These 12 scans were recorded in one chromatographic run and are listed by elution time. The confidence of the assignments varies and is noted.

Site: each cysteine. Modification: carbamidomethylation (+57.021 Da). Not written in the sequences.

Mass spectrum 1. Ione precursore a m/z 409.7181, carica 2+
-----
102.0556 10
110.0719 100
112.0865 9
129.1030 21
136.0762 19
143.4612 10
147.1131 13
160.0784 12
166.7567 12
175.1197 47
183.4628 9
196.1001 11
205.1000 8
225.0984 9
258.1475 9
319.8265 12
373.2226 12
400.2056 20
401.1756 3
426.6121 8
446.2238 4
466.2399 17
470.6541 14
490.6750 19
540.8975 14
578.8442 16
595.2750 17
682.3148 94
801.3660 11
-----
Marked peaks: nothing assigned
Leading candidate: no peptide assigned
Neutral mass: 817.422 Da

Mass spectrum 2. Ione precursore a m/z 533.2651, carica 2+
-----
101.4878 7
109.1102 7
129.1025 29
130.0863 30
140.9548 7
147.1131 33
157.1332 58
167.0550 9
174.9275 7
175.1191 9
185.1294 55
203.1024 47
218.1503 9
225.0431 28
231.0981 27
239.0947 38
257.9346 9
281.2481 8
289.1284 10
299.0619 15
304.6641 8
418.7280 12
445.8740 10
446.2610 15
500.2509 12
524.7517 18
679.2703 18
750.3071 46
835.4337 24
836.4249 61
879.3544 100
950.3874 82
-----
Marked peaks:
147.1131 y1 +K
218.1503 y2 +A
446.2610 y4 +DL
835.4337 y7 +TCK
231.0981 b2 +TE
129.1025 y1-H2O
130.0863 y1-NH3
203.1024 a2
524.7517 precursor-NH3^2
Leading candidate: TETCKDLAK (prob. 80%) / another sequence or form (prob. 20%)
Neutral mass: 1064.516 Da
Apparently also in the isolation window: IAEANCEEK [z=2] - b2 185.1294, y5 679.2703, y6 750.3071, y7 879.3544, y8 950.3874

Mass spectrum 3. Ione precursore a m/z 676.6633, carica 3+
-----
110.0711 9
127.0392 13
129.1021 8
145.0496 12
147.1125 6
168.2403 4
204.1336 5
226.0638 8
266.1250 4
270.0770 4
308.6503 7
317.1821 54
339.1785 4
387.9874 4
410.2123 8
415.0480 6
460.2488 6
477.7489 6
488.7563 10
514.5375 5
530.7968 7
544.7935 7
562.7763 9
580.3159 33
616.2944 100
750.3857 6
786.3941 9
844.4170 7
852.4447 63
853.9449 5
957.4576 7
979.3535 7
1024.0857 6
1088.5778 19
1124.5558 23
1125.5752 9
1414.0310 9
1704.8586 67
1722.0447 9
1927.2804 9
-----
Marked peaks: nothing assigned
Leading candidate: no peptide assigned
Neutral mass: 2026.968 Da

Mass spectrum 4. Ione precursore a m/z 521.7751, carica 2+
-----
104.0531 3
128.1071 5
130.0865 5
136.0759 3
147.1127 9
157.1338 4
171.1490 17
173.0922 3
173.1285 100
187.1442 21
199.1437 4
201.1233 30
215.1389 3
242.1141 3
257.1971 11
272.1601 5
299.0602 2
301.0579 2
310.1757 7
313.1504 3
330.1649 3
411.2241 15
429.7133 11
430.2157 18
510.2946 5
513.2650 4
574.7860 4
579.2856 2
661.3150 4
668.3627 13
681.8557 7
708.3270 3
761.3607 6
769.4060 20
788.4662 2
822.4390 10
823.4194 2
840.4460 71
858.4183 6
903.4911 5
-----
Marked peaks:
147.1127 y1 +K
310.1757 y2 +Y
411.2241 y3 +T
201.1233 b2 +TV
330.1649 b3 +E
130.0865 y1-NH3
173.1285 a2
513.2650 precursor-NH3^2
136.0759 imm Y
Leading candidate: TVEKSSTYK (prob. 50%) / LAPDDELAAK (prob. 15%) / another sequence or form (prob. 35%)
Neutral mass: 1041.536 Da
Apparently also in the isolation window: SIATSAVTYK [z=2] - b3 272.1601, y4 510.2946, y6 668.3627, y7 769.4060, y8 840.4460

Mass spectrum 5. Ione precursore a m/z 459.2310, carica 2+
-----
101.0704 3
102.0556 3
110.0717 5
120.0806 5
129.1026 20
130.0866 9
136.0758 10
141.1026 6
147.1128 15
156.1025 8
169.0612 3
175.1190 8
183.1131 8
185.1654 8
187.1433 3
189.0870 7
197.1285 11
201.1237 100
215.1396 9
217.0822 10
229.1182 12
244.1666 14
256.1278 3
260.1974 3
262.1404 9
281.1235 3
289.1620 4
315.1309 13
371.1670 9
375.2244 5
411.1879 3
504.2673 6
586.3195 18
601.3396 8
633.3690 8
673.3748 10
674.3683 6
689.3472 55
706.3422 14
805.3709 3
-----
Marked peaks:
147.1128 y1 +K
262.1404 y2 +D
375.2244 y3 +L
504.2673 y4 +E
689.3472 y6 +GQ
229.1182 b2 +DI
129.1026 y1-H2O
130.0866 y1-NH3
201.1237 a2
315.1309 GQE internal
101.0704 imm Q
102.0556 imm E
Leading candidate: DIGQELDK (prob. 90%)
Matched intensity: 55%
Backbone bonds with an ion: 5 of 7
Neutral mass: 916.447 Da

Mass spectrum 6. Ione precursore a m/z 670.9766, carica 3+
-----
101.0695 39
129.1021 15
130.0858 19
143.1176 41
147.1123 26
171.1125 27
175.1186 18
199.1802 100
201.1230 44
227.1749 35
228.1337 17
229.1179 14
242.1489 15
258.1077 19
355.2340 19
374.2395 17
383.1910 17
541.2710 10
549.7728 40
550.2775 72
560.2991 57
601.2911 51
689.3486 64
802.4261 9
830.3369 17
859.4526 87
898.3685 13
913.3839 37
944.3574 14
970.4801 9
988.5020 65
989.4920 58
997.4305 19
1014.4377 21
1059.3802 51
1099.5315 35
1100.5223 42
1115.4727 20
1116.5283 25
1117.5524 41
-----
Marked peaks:
175.1186 y1 +R
601.2911 y5
258.1077 b3 +ADA
898.3685 b8
997.4305 b9 +V
Leading candidate: ADAEHCTLVLANDPDVDR (prob. 80%) / another sequence or form (prob. 20%)
Neutral mass: 2009.908 Da
Apparently also in the isolation window: ILQEGLEGENLK [z=2] - y1 147.1123, b2 227.1749, b3 355.2340, y3 374.2395, y5 560.2991, y7 802.4261, y8 859.4526

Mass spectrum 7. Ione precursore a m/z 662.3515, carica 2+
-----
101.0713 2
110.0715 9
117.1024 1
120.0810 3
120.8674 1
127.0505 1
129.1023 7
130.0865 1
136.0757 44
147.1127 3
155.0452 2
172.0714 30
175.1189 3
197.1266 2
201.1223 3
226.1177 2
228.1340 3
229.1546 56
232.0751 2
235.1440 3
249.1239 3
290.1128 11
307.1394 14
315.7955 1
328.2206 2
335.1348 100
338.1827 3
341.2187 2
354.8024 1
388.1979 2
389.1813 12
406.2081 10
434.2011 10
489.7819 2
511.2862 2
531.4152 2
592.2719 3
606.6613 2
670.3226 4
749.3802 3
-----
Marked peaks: nothing assigned
Leading candidate: none found
Neutral mass: 1322.688 Da

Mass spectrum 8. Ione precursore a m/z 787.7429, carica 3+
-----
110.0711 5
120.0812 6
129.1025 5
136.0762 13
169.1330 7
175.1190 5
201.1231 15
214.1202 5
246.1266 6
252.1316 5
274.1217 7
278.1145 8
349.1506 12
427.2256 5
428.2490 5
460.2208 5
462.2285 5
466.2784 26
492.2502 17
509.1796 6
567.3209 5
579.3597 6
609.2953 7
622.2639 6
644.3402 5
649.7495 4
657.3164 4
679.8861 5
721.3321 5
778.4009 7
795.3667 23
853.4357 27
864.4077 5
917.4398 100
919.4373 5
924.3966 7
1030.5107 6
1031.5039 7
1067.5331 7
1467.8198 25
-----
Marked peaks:
492.2502 y4
721.3321 y6 +ND
917.4398 y8 +PV
1030.5107 y9 +I
214.1202 b2 +VN
129.1025 y1-H2O
428.2490 y4-CH4SO
110.0711 imm H
Leading candidate: VNEGAPVHLEATLIPVNDPTM(ox)K (prob. 60%) / another sequence or form (prob. 40%)
Neutral mass: 2360.207 Da

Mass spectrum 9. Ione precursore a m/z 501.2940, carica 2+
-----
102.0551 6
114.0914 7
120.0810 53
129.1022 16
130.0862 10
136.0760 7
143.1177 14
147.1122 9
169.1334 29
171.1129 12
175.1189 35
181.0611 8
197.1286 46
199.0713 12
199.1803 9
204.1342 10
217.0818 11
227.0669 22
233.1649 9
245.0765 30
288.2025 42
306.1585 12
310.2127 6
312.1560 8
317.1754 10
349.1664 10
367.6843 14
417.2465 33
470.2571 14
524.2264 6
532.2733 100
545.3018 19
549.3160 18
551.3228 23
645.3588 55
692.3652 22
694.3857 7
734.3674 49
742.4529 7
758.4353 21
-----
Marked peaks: nothing assigned
Leading candidate: none found
Neutral mass: 1000.573 Da

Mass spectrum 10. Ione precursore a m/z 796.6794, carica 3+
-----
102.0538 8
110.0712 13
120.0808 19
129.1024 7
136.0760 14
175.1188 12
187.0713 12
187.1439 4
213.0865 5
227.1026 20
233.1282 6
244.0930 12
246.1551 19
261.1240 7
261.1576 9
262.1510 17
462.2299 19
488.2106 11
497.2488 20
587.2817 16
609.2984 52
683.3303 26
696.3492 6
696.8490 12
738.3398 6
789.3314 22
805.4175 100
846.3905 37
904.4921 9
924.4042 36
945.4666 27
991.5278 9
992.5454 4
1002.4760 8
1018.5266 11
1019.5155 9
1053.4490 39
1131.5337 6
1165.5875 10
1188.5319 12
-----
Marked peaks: nothing assigned
Leading candidate: unassigned
Neutral mass: 2387.016 Da

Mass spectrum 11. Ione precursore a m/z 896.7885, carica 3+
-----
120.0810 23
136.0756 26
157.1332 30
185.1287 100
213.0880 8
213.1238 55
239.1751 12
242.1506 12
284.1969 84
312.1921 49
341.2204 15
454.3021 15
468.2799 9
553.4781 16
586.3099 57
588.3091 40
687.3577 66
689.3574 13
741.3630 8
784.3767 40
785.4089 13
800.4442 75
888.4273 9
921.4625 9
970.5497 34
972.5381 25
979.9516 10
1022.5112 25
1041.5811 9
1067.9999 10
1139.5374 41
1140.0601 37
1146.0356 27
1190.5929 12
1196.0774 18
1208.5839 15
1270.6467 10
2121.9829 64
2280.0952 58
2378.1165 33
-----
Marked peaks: nothing assigned
Leading candidate: no reliable match
Neutral mass: 2687.344 Da

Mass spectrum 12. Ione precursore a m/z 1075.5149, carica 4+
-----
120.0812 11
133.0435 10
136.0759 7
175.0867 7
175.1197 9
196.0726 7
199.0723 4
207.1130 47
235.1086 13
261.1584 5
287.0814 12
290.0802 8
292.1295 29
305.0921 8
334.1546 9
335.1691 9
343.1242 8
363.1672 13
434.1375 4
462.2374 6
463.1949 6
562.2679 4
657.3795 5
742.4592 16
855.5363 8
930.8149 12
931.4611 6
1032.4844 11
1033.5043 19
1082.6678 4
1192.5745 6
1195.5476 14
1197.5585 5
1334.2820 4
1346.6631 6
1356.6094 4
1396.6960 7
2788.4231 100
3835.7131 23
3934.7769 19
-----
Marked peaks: nothing assigned
Leading candidate: unidentified
Neutral mass: 4298.030 Da

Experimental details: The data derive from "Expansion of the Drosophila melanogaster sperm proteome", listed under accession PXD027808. The sample was obtained from Drosophila melanogaster. Sperm in LDS buffer with reducing agent, 1D SDS-PAGE, in-gel trypsin digestion; nano C18 EASY-spray column, 120 min acetonitrile gradient; Q Exactive, data-dependent Top 20 MS/MS. Recorded for this sample: strain: w1118; material: sperm from seminal vesicles; time: 7 days old; medium: cornmeal medium. Digestion was done with trypsin. Data acquired on Q Exactive.